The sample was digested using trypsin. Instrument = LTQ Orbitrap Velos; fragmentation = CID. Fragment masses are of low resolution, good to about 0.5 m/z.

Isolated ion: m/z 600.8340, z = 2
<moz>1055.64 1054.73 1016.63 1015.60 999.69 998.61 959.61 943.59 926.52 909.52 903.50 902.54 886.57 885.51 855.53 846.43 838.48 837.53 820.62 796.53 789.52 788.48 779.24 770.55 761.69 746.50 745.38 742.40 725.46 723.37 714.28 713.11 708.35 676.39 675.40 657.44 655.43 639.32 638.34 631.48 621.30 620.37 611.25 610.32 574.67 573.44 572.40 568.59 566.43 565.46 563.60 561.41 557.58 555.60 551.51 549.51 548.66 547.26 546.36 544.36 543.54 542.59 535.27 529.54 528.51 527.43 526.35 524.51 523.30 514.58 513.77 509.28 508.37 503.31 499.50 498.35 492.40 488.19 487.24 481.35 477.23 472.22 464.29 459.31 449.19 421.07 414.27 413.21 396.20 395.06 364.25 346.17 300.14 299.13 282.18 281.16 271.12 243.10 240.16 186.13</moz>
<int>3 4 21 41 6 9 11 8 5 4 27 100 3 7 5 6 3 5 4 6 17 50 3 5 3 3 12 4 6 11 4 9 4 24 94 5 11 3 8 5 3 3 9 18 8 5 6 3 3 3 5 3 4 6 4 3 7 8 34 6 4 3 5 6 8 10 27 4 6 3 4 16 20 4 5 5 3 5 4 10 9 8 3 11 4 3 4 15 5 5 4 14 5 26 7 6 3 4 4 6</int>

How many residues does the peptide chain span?
The peptide has 11 residues.

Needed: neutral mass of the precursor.
Multiplying (m/z − 1.00728) by 2 gives a neutral mass of 1199.653 Da.

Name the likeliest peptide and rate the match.
NALNIESLAQK [high, 99%]

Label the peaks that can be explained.
b2 at 186.13; a3 at 271.12; b3-H2O at 281.16; b3-NH3 at 282.18; b3 at 299.13; y3 at 346.17; b4-NH3 at 396.20; b4 at 413.21; b4 13C at 414.27; y4 at 459.31; a5 at 498.35; y9++ or b5-H2O at 508.37; b5 at 526.35; b5 13C at 527.43; y5 at 546.36; y5 13C at 547.26; b6-NH3 at 638.34; b6-NH3 13C at 639.32; b6 at 655.43; y6-H2O at 657.44; y6 at 675.40; y6 13C at 676.39; b7-NH3 at 725.46; b7 at 742.40; y7-H2O at 770.55; y7 at 788.48; y7 13C at 789.52; b8-H2O at 837.53; b8 at 855.53; y8-NH3 at 885.51; y8-NH3 13C at 886.57; y8 at 902.54; y8 13C at 903.50; b9-NH3 at 909.52; b9 at 926.52; y9-NH3 at 998.61; y9-NH3 13C at 999.69; y9 at 1015.60; y9 13C at 1016.63